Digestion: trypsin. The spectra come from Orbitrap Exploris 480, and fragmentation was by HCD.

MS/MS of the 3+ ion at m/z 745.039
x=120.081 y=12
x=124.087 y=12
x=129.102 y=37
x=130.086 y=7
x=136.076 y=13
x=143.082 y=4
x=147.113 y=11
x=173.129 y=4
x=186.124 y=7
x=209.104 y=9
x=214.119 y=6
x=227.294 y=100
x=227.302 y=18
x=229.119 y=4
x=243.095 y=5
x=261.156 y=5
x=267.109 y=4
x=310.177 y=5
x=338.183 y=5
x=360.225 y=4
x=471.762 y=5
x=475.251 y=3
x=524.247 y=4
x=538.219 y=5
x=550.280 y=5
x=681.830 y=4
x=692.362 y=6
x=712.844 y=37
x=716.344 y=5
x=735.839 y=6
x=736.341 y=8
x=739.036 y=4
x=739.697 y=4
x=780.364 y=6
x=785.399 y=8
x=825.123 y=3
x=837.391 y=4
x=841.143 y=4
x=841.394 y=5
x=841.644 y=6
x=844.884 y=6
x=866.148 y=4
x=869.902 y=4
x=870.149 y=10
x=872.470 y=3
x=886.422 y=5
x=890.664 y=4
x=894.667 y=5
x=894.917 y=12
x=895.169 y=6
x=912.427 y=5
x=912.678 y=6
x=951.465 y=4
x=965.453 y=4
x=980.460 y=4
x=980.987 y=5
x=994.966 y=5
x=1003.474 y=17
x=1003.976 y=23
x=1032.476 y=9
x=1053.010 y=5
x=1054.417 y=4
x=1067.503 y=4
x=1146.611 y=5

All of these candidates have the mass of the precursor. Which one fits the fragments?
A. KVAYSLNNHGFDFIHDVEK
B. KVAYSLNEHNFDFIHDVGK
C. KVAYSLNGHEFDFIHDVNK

C.

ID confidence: secure
Explained peaks:
imm(F) 120.08
y1-H2O 129.10
y1-NH3 130.09
imm(Y) 136.08
y1 147.11
y2 261.16
y3 360.23
y4 475.25
b10++ 550.28
parent-H2O+++ 739.04
y7 872.47
y15++ 886.42
y17-NH3++ 994.97
y17++ 1003.47
y17++ isotope 1003.98
y18++ 1053.01